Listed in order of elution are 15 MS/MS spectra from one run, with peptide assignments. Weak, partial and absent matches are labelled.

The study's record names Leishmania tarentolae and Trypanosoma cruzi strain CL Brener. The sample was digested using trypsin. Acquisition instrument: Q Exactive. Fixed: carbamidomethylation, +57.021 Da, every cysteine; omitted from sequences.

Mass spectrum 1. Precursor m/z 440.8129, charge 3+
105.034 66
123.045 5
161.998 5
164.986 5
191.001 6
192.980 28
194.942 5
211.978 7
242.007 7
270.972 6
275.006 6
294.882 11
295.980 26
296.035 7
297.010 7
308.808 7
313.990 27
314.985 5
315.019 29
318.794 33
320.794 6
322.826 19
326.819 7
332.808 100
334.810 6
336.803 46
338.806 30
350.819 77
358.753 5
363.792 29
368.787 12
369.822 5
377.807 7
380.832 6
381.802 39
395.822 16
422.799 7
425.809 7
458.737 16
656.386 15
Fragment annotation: -
Top candidate: none found

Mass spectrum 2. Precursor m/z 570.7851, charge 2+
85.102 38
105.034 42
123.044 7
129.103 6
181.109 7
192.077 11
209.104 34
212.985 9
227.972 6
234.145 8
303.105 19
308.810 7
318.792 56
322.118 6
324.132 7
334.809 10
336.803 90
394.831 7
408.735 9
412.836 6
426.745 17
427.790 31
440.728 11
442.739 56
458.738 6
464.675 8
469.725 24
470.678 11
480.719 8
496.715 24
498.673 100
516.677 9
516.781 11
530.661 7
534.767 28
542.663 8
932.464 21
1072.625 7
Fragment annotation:
234.15,y2
932.46,y10
209.10,b2
324.13,b3
129.10,y1-H2O
181.11,a2
Top candidate: AHDAAEAVAASK - low

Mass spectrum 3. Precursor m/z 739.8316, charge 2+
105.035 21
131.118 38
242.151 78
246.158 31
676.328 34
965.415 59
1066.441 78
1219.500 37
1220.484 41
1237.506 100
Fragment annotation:
1237.51,y12
242.15,b2
1219.50,y12-H2O
1220.48,y12-NH3
Top candidate: IQSNNMSNAADDAK - low

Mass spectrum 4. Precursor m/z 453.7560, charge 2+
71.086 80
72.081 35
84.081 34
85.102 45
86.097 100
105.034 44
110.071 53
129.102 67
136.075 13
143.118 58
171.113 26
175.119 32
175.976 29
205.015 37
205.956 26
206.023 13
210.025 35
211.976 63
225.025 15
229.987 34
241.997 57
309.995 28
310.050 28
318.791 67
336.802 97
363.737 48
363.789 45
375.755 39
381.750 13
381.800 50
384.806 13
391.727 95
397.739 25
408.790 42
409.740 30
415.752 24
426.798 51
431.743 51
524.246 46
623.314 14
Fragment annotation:
175.12,y1
524.25,y4
623.31,y5
171.11,b2
143.12,a2
72.08,Imm-V
86.10,Imm-L/I
136.08,Imm-Y
Top candidate: AVIVAYDR - moderate

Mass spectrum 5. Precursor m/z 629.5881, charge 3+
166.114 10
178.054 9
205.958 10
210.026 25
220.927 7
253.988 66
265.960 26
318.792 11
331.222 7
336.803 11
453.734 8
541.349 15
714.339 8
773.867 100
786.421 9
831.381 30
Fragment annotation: -
Top candidate: unknown

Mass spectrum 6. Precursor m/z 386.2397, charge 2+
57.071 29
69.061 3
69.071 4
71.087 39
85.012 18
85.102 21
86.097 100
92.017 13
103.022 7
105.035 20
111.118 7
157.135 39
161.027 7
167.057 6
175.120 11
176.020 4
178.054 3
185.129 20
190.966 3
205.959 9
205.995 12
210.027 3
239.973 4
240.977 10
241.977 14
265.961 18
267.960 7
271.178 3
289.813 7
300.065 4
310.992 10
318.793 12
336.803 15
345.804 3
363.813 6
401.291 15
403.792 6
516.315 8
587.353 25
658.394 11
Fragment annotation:
175.12,y1
401.29,y3
516.32,y4
587.35,y5
658.39,y6
185.13,b2
271.18,y2-NH3
157.14,a2
86.10,Imm-L/I
Top candidate: LAADILR - high
Modifications: none
Error: -0.2 ppm
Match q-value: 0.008

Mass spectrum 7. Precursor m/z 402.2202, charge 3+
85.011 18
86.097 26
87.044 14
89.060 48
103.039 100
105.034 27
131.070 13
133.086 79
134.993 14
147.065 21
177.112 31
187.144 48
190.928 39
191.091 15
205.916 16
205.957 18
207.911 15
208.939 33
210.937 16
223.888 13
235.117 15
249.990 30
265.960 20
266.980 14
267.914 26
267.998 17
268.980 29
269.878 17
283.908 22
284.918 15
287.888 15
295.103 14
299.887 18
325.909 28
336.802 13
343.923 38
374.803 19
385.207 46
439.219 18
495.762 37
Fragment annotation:
439.22,y7^2
495.76,y8^2
187.14,a2
86.10,Imm-L/I
Top candidate: TLLCLGDTRR - low

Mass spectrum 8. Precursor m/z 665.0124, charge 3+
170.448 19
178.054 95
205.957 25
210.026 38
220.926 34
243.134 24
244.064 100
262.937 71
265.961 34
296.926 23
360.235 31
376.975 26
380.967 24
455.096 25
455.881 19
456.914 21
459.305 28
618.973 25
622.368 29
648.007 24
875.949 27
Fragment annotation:
360.24,y3
459.31,y4
622.37,y5
875.95,y15^2
243.13,b2
Top candidate: IENVNTKEDAAWYVGKR - high
Modifications: none
Error: +4.5 ppm
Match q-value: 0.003

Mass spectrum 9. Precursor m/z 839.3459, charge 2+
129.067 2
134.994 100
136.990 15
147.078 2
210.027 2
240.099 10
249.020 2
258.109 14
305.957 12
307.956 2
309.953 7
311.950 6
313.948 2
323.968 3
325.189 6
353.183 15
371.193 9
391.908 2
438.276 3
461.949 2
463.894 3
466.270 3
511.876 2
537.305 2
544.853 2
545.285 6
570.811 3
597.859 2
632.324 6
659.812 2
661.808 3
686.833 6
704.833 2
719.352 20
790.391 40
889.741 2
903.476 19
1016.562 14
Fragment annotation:
258.11,b2
240.10,b2-H2O
Top candidate: QEEEENNDEGESLR - very low

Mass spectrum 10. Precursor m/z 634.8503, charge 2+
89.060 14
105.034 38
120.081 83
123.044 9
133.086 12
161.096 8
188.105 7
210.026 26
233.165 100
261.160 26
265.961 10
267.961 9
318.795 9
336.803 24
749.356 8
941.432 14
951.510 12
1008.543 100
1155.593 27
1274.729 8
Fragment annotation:
951.51,y9
1008.54,y10
1155.59,y11
261.16,b2
749.36,b8
233.17,a2
120.08,Imm-F
Top candidate: IFGGGSTEFLLK - moderate

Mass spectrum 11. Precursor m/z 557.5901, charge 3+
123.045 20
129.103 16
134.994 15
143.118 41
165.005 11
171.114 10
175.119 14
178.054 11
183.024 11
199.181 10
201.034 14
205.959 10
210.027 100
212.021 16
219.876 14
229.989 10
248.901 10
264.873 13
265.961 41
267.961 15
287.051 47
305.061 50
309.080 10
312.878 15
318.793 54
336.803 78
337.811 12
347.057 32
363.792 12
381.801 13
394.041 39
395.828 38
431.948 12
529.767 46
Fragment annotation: -
Top candidate: no peptide assigned

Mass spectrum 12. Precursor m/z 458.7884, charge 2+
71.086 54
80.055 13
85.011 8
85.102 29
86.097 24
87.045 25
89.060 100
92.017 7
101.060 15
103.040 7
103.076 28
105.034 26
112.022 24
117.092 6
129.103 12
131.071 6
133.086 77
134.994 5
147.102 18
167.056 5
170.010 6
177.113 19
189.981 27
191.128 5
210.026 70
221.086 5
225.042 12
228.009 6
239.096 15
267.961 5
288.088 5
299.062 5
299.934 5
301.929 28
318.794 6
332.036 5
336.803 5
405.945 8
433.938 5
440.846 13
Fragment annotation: -
Top candidate: unknown

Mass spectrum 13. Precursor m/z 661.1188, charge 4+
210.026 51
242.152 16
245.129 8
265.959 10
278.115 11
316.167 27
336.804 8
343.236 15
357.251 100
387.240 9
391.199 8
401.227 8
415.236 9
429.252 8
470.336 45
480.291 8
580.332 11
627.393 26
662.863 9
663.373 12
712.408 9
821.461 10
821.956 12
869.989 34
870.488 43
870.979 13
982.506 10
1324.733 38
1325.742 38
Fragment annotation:
343.24,y3
480.29,y4
1324.73,y11
662.86,y11^2
712.41,y12^2
821.46,y14^2
869.99,y15^2
580.33,y15^3
316.17,int(PFA)
391.20,int(LYN)
415.24,int(PFAV)
429.25,int(LPFA)
821.96,y14^2 M+1
870.49,y15^2 M+1
1325.74,y11 M+1
Top candidate: SAIQLYNLPFAVPKEDYIVHPVK - high
Modifications: none
Error: +5.5 ppm
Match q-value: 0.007

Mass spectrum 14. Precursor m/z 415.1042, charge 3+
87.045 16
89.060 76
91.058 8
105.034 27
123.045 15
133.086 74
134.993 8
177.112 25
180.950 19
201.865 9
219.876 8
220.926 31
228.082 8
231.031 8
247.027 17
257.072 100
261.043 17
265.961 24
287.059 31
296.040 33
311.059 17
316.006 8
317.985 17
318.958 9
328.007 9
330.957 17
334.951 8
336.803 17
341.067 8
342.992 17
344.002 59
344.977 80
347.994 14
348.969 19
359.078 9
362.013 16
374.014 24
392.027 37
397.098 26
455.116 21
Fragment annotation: -
Top candidate: no peptide assigned

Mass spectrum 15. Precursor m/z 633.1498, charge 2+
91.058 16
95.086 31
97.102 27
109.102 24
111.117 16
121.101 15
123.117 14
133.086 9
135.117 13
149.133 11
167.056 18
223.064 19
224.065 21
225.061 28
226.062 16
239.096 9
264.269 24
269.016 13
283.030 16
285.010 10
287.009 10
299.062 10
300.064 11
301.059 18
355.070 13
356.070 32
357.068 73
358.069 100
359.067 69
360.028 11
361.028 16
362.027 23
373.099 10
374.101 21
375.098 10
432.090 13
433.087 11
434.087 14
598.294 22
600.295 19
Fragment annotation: -
Top candidate: none found